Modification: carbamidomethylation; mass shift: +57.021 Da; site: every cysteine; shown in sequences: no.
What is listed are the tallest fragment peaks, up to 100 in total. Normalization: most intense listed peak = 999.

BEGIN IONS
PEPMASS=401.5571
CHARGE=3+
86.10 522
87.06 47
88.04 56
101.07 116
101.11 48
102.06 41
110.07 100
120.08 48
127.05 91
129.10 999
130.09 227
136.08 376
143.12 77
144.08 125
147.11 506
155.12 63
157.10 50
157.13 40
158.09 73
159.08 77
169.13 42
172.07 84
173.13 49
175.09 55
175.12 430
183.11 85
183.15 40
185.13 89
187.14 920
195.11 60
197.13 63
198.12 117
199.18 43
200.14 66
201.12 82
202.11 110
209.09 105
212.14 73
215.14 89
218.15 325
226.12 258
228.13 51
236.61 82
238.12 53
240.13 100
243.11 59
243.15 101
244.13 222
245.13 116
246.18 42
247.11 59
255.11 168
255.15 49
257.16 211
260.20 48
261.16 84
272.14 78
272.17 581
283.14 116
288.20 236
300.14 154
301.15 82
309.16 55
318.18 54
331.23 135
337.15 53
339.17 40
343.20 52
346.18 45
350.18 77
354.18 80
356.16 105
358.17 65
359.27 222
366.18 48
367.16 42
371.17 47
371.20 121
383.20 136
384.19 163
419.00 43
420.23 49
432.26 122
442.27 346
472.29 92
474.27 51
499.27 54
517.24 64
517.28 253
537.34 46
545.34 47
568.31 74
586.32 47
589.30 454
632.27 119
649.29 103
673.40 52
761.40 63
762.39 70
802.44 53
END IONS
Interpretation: unknown
Measured neutral mass: 1201.649 Da

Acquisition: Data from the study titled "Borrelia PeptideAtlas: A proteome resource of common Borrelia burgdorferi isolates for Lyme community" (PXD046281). The analysed material came from Borreliella burgdorferi.